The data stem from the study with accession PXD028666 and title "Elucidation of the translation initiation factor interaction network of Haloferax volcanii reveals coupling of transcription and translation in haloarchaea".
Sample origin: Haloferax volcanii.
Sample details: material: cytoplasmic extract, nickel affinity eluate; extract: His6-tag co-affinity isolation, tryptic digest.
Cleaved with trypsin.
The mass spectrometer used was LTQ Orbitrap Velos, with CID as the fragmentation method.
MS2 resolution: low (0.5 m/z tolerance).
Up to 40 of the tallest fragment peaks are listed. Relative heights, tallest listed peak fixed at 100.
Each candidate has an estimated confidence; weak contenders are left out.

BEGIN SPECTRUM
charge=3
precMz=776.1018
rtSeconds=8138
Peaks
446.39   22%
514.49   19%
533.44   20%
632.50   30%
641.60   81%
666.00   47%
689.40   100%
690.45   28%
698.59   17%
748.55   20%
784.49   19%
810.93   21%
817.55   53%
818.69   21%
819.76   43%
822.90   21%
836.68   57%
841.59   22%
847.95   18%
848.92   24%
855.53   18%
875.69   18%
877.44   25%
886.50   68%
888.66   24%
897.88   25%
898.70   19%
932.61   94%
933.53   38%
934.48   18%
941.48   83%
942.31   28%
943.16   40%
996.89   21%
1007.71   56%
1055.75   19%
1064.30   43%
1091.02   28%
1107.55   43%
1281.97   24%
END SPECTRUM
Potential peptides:
* ISLELVDLLRELDGAGVSEVAK | very high
Mods: none; Chemical formula: C102H176N26O35; Theoretical neutral mass: 2325.2791 Da; Mass error: +1.9 ppm; Backbone bonds with an ion: 11 of 21; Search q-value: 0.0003
Identified fragments:
446.39: y4
533.44: y5
632.50: y6
641.60: b11++
666.00: y13++
689.40: y7
690.45: y7 isotope
817.55: y9
818.69: y9 isotope
819.76: b15++
836.68: y16++
847.95: b16++
888.66: b17-H2O++
897.88: b17++
932.61: y10
933.53: y10 isotope
941.48: b18++
996.89: b19-H2O++ or b9
1091.02: b21++
1107.55: y21++
1281.97: b11